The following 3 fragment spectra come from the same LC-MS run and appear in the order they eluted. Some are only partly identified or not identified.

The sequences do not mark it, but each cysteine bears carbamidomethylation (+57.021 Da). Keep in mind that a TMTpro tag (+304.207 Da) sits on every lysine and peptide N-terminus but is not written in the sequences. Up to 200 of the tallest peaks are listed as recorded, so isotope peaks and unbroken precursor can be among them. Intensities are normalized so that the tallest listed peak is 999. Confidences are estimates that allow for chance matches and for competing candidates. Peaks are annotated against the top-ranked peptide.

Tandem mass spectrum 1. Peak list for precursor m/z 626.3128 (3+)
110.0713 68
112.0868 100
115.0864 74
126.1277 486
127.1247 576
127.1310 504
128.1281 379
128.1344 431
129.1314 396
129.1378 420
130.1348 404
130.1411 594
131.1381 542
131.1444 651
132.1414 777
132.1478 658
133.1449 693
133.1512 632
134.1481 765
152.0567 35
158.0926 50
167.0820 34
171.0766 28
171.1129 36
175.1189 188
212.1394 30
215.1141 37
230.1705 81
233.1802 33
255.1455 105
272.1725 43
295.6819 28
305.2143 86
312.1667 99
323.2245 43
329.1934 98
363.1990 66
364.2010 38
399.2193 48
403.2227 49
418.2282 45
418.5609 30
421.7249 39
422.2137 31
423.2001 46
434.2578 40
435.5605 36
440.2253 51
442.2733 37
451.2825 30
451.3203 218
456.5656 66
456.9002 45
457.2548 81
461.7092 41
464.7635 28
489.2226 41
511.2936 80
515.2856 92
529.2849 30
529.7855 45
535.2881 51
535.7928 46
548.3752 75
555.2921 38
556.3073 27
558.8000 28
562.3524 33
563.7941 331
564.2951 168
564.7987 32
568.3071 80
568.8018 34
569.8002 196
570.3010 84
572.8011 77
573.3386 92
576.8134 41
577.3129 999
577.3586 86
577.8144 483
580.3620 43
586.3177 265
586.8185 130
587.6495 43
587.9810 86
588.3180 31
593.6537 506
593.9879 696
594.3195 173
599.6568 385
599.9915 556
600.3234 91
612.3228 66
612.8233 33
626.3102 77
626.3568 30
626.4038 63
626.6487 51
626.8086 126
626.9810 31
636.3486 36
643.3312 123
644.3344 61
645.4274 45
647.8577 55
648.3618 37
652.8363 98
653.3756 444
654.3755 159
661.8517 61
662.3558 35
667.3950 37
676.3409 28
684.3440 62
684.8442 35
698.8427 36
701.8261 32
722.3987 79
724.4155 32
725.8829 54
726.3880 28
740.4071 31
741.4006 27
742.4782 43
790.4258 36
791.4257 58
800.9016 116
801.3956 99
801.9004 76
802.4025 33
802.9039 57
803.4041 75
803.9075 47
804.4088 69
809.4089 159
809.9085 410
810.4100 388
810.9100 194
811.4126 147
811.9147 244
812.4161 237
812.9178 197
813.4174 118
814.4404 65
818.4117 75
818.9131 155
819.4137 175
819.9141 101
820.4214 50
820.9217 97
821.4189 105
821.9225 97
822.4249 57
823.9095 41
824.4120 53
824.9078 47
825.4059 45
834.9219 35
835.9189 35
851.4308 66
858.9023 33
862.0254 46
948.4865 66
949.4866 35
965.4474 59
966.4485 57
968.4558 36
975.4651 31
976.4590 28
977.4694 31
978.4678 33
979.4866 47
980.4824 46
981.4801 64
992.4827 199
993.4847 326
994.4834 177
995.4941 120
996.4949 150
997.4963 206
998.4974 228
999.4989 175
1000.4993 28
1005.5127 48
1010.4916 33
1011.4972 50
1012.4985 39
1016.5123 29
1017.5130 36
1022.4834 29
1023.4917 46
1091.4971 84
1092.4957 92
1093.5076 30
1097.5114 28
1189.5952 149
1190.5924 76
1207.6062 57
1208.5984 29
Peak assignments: 175.1189 = y1 +R; 272.1725 = y2 +P; 329.1934 = y3 +G; 457.2548 = y4 +Q; 653.3756 = y6 +PV; 434.2578 = b1 +E; 295.6819 = b2++ +R; 464.7635 = b6++; 529.2849 = b7++ +E; 158.0926 = y1-NH3; 255.1455 = y2-NH3; 312.1667 = y3-NH3; 440.2253 = y4-NH3; 636.3486 = y6-NH3; 722.3987 = y7-H3PO4; 851.4308 = y8-H3PO4; 948.4865 = y9-H3PO4; 1005.5127 = y10-H3PO4; 1189.5952 = y12-H3PO4; 573.3386 = b2-NH3; 814.4404 = b5-NH3; 563.7941 = b8-H3PO4++; 612.3228 = b9-H3PO4++; 661.8517 = b10-H3PO4++; 725.8829 = b11-H3PO4++; 593.6537 = precursor-H3PO4+++; 626.3102 = precursor+++; 112.0868 = Imm-R-NH3; 305.2143 = whole tag; 126.1277 = reporter ion; 127.1247 = reporter ion; 127.1310 = reporter ion; 128.1281 = reporter ion; 128.1344 = reporter ion; 129.1314 = reporter ion; 129.1378 = reporter ion; 130.1348 = reporter ion; 130.1411 = reporter ion; 131.1381 = reporter ion; 131.1444 = reporter ion; 132.1414 = reporter ion; 132.1478 = reporter ion; 133.1449 = reporter ion; 133.1512 = reporter ion; 134.1481 = reporter ion; 564.2951 = b8-H3PO4++ isotope; 564.7987 = b8-H3PO4++ 2nd isotope; 593.9879 = precursor-H3PO4+++ isotope; 594.3195 = precursor-H3PO4+++ 2nd isotope; 612.8233 = b9-H3PO4++ isotope; 626.6487 = precursor+++ isotope; 626.9810 = precursor+++ 2nd isotope; 654.3755 = y6 isotope; 662.3558 = b10-H3PO4++ isotope; 726.3880 = b11-H3PO4++ isotope; 949.4866 = y9-H3PO4 isotope; 1190.5924 = y12-H3PO4 isotope
Proposed peptides: {"ERPSGPES[Phospho]PVQGPR": "confident"}

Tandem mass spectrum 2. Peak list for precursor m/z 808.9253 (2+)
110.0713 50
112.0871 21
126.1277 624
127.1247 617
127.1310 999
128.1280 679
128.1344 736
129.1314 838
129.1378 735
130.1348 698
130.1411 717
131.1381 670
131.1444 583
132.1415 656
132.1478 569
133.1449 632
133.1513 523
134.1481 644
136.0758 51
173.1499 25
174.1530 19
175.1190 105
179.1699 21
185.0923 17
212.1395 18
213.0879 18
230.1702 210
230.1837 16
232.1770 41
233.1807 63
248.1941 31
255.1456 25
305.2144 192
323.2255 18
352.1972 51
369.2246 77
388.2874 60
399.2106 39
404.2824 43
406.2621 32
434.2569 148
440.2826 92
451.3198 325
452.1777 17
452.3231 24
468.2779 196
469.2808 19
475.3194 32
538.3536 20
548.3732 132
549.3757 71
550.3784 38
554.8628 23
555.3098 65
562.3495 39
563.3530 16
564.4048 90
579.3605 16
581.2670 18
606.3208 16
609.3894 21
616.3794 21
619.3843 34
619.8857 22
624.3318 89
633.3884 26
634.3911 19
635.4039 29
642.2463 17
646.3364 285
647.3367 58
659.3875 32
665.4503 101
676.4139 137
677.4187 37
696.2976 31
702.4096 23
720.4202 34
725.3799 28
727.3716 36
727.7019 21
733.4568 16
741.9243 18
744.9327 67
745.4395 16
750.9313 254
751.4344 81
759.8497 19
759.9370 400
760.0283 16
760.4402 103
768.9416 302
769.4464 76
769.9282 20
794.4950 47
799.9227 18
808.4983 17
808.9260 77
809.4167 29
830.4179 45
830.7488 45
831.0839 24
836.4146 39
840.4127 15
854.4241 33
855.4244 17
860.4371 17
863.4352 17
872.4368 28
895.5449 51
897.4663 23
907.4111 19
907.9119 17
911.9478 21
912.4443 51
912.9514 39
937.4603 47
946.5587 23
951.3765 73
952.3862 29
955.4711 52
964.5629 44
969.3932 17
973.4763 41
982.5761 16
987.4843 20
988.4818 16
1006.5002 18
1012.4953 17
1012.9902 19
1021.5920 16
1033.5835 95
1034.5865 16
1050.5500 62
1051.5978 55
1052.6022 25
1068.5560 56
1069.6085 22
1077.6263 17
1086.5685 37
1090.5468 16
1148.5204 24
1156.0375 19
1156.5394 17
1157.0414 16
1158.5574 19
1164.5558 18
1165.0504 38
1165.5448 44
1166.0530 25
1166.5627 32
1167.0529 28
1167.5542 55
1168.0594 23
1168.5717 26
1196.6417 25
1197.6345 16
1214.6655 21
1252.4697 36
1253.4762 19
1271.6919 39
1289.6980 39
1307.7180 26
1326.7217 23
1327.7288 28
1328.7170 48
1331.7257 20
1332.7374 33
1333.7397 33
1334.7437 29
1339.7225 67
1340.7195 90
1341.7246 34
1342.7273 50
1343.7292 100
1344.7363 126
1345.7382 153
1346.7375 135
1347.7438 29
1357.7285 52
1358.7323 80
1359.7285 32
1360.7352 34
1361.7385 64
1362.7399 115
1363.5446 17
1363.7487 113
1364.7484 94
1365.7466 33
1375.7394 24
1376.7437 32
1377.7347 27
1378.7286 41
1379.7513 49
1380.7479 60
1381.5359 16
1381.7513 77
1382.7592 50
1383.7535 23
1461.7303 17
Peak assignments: 451.3198 = y1 +K; 564.4048 = y2 +L; 665.4503 = y3 +T; 794.4950 = y4 +E; 895.5449 = y5 +T; 468.2779 = b1 +Y; 555.3098 = b2 +S; 964.5629 = y6-H3PO4; 1051.5978 = y7-H3PO4; 624.3318 = b3-H3PO4; 725.3799 = b4-H3PO4; 854.4241 = b5-H3PO4; 955.4711 = b6-H3PO4; 1068.5560 = b7-H3PO4; 1148.5204 = b7-H2O; 440.2826 = a1; 759.9370 = precursor-H3PO4++; 799.9227 = precursor-H2O++; 808.9260 = precursor++; 136.0758 = Imm-Y; 305.2144 = whole tag; 126.1277 = reporter ion; 127.1247 = reporter ion; 127.1310 = reporter ion; 128.1280 = reporter ion; 128.1344 = reporter ion; 129.1314 = reporter ion; 129.1378 = reporter ion; 130.1348 = reporter ion; 130.1411 = reporter ion; 131.1381 = reporter ion; 131.1444 = reporter ion; 132.1415 = reporter ion; 132.1478 = reporter ion; 133.1449 = reporter ion; 133.1513 = reporter ion; 134.1481 = reporter ion; 452.3231 = y1 isotope; 469.2808 = b1 isotope; 760.4402 = precursor-H3PO4++ isotope; 855.4244 = b5-H3PO4 isotope; 1052.6022 = y7-H3PO4 isotope
Proposed peptides: {"YSS[Phospho]TETLK": "fairly confident"}

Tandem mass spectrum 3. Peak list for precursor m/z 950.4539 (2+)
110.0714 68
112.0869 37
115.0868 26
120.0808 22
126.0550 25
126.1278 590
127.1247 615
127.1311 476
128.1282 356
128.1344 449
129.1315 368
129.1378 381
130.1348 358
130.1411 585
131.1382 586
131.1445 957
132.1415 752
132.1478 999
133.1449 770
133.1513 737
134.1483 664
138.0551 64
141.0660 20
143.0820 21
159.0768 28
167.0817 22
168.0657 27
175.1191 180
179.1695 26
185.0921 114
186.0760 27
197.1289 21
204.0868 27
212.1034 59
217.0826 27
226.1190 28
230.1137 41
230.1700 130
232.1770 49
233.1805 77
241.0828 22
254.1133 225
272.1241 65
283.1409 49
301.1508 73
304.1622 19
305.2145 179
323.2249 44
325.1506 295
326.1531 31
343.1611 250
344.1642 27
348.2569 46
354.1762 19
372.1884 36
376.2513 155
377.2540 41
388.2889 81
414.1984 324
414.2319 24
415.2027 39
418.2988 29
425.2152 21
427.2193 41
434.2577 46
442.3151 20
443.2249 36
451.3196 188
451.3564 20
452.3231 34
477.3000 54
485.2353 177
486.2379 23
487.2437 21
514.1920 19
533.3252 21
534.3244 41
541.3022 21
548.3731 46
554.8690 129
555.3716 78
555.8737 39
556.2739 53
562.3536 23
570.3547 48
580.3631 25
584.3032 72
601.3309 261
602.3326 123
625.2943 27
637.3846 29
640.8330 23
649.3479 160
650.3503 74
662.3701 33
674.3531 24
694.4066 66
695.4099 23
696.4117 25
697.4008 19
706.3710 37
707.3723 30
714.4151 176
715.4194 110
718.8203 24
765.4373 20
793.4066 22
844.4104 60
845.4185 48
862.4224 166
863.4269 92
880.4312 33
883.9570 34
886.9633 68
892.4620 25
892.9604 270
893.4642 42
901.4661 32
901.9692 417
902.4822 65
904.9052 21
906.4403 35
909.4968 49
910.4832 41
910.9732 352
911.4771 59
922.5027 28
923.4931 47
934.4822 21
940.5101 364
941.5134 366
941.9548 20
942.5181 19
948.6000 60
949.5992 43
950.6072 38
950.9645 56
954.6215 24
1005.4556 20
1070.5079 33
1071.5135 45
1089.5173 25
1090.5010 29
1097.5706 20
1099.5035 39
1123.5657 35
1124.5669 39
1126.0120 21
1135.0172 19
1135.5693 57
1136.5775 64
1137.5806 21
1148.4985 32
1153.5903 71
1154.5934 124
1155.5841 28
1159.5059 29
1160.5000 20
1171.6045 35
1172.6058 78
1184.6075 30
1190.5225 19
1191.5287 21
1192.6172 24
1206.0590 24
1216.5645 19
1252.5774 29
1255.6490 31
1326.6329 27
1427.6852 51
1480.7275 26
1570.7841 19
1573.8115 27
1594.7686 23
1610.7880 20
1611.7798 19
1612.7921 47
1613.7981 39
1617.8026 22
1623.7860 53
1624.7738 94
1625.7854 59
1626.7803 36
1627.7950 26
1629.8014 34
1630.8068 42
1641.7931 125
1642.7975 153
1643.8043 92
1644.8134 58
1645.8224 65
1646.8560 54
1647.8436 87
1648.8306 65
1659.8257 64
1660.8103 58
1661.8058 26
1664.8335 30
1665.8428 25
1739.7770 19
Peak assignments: 175.1191 = y1 +R; 304.1622 = y2 +E; 601.3309 = y5 +PSL; 714.4151 = y6 +L; 940.5101 = y8 +PE; 376.2513 = b1 +A; 477.3000 = b2 +T; 534.3244 = b3 +G; 649.3479 = b4 +D; 706.3710 = b5 +G; 793.4066 = b6 +S; 584.3032 = y5-NH3; 922.5027 = y8-H2O; 1153.5903 = y11-H3PO4; 862.4224 = b7-H3PO4; 348.2569 = a1; 901.4661 = precursor-H3PO4++; 427.2193 = int(ELPS); 112.0869 = Imm-R-NH3; 305.2145 = whole tag; 126.1278 = reporter ion; 127.1247 = reporter ion; 127.1311 = reporter ion; 128.1282 = reporter ion; 128.1344 = reporter ion; 129.1315 = reporter ion; 129.1378 = reporter ion; 130.1348 = reporter ion; 130.1411 = reporter ion; 131.1382 = reporter ion; 131.1445 = reporter ion; 132.1415 = reporter ion; 132.1478 = reporter ion; 133.1449 = reporter ion; 133.1513 = reporter ion; 134.1483 = reporter ion; 377.2540 = b1 isotope; 602.3326 = y5 isotope; 650.3503 = b4 isotope; 707.3723 = b5 isotope; 715.4194 = y6 isotope; 863.4269 = b7-H3PO4 isotope; 941.5134 = y8 isotope; 942.5181 = y8 2nd isotope
Proposed peptides: {"ATGDGSS[Phospho]PELPSLER": "leaning", "ATGDGS[Phospho]SPELPSLER": "doubtful"}
Localization is not certain.

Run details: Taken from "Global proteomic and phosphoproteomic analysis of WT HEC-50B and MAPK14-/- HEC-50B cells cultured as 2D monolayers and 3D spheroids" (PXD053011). Derived from Homo sapiens. The study asks how 3D spheroid culture, which mimics malignant peritoneal effusion, changes the proteome and phosphoproteome of high grade endometrial carcinoma cells, and whether the kinase MAPK14 (p38a) is needed for these changes. Wild type and MAPK14 knockout HEC-50B cells were grown as 2D monolayers or 3D spheroids for 12 days in biological triplicate, then TMTpro 16plex labelled and pooled. These runs are the phosphopeptide-enriched fractions of the pooled plex. Sample details: strain: HEC-50B; material: cells; time: 12 days culture; extract: phosphopeptides (Fe-NTA enrichment); mixed conditions: wild type and MAPK14 knockout, 2D monolayer and 3D spheroid; fraction: 4. Peptides were produced with trypsin as the protease. MS2 spectra: HCD, acquired on Orbitrap Exploris 480.